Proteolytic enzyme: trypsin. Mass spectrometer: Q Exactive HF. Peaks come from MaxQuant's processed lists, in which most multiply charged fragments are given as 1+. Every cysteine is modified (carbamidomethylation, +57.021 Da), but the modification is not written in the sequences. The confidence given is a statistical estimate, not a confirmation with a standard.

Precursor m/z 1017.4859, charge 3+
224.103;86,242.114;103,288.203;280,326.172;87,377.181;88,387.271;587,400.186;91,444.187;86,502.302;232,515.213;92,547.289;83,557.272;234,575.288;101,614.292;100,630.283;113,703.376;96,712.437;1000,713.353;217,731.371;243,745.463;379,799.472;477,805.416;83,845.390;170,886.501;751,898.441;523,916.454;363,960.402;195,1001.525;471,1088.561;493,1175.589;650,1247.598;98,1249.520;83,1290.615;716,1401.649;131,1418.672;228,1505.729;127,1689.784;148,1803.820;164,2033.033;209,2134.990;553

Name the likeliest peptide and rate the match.
GPSYGLGVGQPSFGGPSSQDSSDSSPLDVIR
Probability: 0.99

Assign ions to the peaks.
288.203 = y2, 387.271 = y3, 502.302 = y4, 712.437 = y6, 799.472 = y7, 886.501 = y8, 1001.525 = y9, 1088.561 = y10, 1175.589 = y11, 1290.615 = y12, 1418.672 = y13, 1505.729 = y14, 1689.784 = y16, 845.390 = y16++, 1803.820 = y18, 2134.990 = y21, 242.114 = b3, 575.288 = b6, 731.371 = b8, 916.454 = b10, 1247.598 = b13, 1401.649 = y13-NH3, 224.103 = b3-H2O, 444.187 = b5-H2O, 557.272 = b6-H2O, 614.292 = b7-H2O, 713.353 = b8-H2O, 898.441 = b10-H2O, 547.289 = a6, 703.376 = a8, 326.172 = int(PLD), 400.186 = int(PSSQ), 515.213 = int(PSSQD)

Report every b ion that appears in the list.
b3, b6, b8, b10 and b13.

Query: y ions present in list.
y2, y3, y4, y6, y7, y8, y9, y10, y11, y12, y13, y14, y16, y18 and y21.

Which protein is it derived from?
ER-derived vesicles protein ERV29 (BJF96_g7498, A0A2J8DPA5), residues 6 to 36.

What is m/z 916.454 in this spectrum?
The signal at m/z 916.454 corresponds to b10, namely the first 10 residues (GPSYGLGVGQ), charge 1+.